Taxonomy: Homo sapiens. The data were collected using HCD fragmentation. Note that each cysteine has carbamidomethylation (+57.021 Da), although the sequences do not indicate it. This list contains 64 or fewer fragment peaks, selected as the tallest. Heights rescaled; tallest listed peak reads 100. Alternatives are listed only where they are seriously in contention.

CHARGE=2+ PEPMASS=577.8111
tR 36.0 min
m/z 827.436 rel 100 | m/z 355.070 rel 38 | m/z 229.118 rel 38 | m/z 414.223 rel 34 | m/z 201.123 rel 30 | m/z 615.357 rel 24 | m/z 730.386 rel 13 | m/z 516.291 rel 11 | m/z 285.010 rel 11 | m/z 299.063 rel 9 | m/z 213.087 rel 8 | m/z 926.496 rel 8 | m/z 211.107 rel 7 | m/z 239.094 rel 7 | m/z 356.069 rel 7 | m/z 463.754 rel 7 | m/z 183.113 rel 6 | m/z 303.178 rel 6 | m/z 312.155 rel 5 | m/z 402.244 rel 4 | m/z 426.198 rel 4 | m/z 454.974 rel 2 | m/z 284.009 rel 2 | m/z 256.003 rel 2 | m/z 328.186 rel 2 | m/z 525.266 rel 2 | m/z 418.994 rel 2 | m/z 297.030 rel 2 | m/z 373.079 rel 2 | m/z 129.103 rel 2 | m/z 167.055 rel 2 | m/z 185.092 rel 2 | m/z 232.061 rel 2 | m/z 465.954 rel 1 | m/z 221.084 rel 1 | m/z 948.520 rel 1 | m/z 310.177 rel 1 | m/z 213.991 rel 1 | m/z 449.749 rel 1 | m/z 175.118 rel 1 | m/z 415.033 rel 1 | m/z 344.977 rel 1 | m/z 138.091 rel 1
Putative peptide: EVVPDVNVAGR, near certain
Modifications: none
Formula: C49H83N15O17
Calculated monoisotopic mass: 1153.6091 Da
Error: -1.3 ppm
Source protein: Fermitin family homolog 1 (FERMT1, Q9BQL6)
Position in protein: 424-434
Species: Homo sapiens
Stretches of unproven order: E1-V2, A9-G10
Annotation: {"y1": 175.118, "int(PD-CO)": 185.092, "a2": 201.123, "b2-H2O": 211.107, "int(PD)": 213.087, "b2": 229.118, "y3": 303.178, "b3-H2O": 310.177, "int(VPD)": 312.155, "b3": 328.186, "y4": 402.244, "y8^2": 414.223, "int(PDVN)": 426.198, "y9^2": 463.754, "y5": 516.291, "int(PDVNV)": 525.266, "y6": 615.357, "y7": 730.386, "y8": 827.436, "y9": 926.496}